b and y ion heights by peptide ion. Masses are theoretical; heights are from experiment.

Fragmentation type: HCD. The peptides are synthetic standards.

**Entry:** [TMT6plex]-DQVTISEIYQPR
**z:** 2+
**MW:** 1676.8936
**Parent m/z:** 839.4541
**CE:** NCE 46
#m/z|Relative|ion
175.119|370|y1
272.172|370|y2
345.197|1000|b1
400.230|60|y3
473.256|750|b2
563.294|80|y4
572.324|470|b3
673.372|540|b4
676.378|130|y5
786.456|200|b5
873.488|220|b6
892.452|70|y7
1002.531|230|b7
1333.711|40|y11

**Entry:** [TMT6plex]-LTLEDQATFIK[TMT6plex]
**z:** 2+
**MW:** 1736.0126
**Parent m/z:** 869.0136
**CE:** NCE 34
#m/z|Relative|ion
343.254|670|b1
376.276|1000|y1
444.302|480|b2
489.360|390|y2
557.386|290|b3
636.428|330|y3
686.429|330|b4
737.476|340|y4
801.456|830|b5
808.513|250|y5
929.514|260|b6
936.572|460|y6
1000.551|240|b7
1051.599|230|y7
1101.599|190|b8
1180.641|190|y8
1248.667|160|b9
1293.725|140|y9
1361.751|170|b10
1394.773|230|y10

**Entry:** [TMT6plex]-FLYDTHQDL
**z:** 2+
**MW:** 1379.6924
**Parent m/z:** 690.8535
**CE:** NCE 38
#m/z|Relative|ion
132.102|100|y1
247.129|30|y2
375.187|50|y3
377.239|220|b1
490.323|220|b2
503.763|80|b6++
567.793|80|b7++
613.294|30|y5
625.306|170|b8++
653.386|140|b3
768.413|1000|b4
869.461|650|b5
1006.520|70|b6

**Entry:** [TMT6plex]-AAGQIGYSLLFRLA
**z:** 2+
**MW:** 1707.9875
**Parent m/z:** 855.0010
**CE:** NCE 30
#m/z|Relative|ion
301.207|1000|b1
359.240|219|y3
372.244|531|b2
429.266|219|b3
506.309|125|y4
557.324|719|b4
619.393|125|y5
670.409|500|b5
727.430|250|b6
753.935|156|b12++
819.509|125|y7
890.493|188|b7
977.525|188|b8
1039.594|250|y9
1090.609|94|b9
1337.758|125|y12
1408.795|94|y13

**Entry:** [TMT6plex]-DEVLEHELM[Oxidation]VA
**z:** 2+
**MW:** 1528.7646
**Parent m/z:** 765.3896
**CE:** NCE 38
#m/z|Relative|ion
189.123|20|y2
336.159|30|y3
345.197|160|b1
474.240|290|b2
476.750|1000|b6++
541.272|900|b7++
573.308|440|b3
597.814|170|b8++
671.332|70|b9++
686.392|420|b4
815.435|1000|b5
952.494|60|b6
1081.536|30|b7

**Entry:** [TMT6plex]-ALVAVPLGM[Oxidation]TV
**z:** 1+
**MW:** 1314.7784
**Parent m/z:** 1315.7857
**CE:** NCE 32
#m/z|Relative|ion
301.207|80|b1
414.291|190|b2
513.360|310|b3
584.397|1000|b4
633.328|180|y6
683.465|790|b5
732.396|20|y7
780.518|10|b6
893.602|30|b7
950.624|20|b8

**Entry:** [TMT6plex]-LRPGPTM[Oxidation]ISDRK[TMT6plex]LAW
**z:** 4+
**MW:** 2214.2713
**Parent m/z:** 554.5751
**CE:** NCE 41
#m/z|Relative|ion
205.097|500|y1
250.181|583|b2++
276.134|250|y2
327.218|250|b4++
343.254|333|b1
426.269|250|b6++
451.792|1000|y5++
499.355|83|b2
499.786|167|b7++
509.306|250|y6++
552.822|250|y7++
609.364|417|y8++
746.476|167|y4

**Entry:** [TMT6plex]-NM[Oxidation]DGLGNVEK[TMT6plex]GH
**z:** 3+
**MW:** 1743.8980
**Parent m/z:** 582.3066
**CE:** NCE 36
#m/z|Relative|ion
156.077|1000|y1
213.098|520|y2
285.682|260|y3++
344.213|150|b1
350.203|240|y4++
399.737|370|y5++
456.759|100|y6++
485.269|220|y7++
491.249|90|b2
541.811|30|y8++
570.356|620|y3
606.275|220|b3
627.836|30|y10++
663.297|770|b4
699.399|930|y4
766.911|160|b10++
776.381|280|b5
795.422|230|b11++
798.467|220|y5
833.402|280|b6
912.510|110|y6
947.445|430|b7
969.531|190|y7
1046.514|50|b8
1175.556|50|b9

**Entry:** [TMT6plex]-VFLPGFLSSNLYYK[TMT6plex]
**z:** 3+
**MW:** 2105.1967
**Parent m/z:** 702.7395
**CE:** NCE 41
#m/z|Relative|ion
329.239|260|b1
376.276|740|y1
476.307|600|b2
539.339|790|y2
589.391|1000|b3
702.402|690|y3
743.465|830|b5
815.486|100|y4
890.534|580|b6
929.529|60|y5
1003.618|90|b7
1090.650|30|b8
1103.593|30|y7

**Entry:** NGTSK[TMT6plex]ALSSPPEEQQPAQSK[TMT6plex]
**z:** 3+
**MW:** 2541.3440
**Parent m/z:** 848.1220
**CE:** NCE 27
#m/z|Relative|ion
376.276|70|y1
380.232|282|y5++
444.261|28|y6++
451.269|28|b7++
463.308|127|y2
508.290|14|y7++
586.827|28|b10++
591.366|99|y3
662.403|42|y4
699.875|56|b12++
717.409|42|b5
734.386|662|y11++
759.456|1000|y5
764.396|113|b13++
777.902|99|y12++
788.446|28|b6
828.426|155|b14++
887.515|85|y6
892.455|408|b15++
901.530|99|b7
988.562|141|b8
1015.573|42|y7
1075.594|380|b9
1144.616|28|y8
1467.764|28|y11

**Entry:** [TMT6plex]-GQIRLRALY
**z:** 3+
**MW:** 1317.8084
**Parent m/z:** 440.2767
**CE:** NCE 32
#m/z|Relative|ion
182.081|1000|y1
287.192|103|b1
295.165|103|y2
342.721|282|b4++
399.263|77|b5++
415.250|949|b2
452.790|77|y7++
477.314|77|b6++
512.833|51|b7++
516.819|51|y8++
522.303|179|y4
528.334|231|b3
635.388|744|y5

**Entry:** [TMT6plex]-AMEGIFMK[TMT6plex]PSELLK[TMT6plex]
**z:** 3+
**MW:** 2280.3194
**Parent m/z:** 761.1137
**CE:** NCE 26
#m/z|Relative|ion
301.207|80|b1
376.276|130|y1
432.248|40|b2
489.360|60|y2
561.290|110|b3
602.444|80|y3
636.918|120|y7++
683.885|1000|b8++
702.438|50|y8++
731.396|50|b5
732.411|50|b9++
775.973|130|y9++
840.449|180|b11++
861.025|220|y11++
896.991|100|b12++
915.571|460|y6
925.547|130|y12++
953.533|140|b13++
991.067|170|y13++
1009.505|40|b7

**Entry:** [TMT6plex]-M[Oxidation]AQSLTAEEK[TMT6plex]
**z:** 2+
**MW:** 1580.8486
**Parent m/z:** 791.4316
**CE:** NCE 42
#m/z|Relative|ion
376.276|1000|y1
377.206|270|b1
448.243|90|b2
505.318|730|y2
576.301|90|b3
634.361|460|y3
663.333|80|b4
705.398|610|y4
776.417|30|b5
806.446|550|y5
877.465|20|b6
919.530|230|y6
948.502|10|b7
1006.562|280|y7
1134.620|110|y8
1205.657|200|y9

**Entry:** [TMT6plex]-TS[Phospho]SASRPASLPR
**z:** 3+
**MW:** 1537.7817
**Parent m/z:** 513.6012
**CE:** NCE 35
#m/z|Relative|ion
175.119|340|y1
272.172|100|y2
320.692|310|y6++
331.218|70|b1
385.256|50|y3
398.743|90|y7++
442.259|180|y8++
450.213|140|b6++
472.288|230|y4
477.778|120|y9++
521.294|560|y10++
543.325|120|y5
577.774|60|b9++
640.378|1000|y6
656.285|40|b4
743.317|20|b5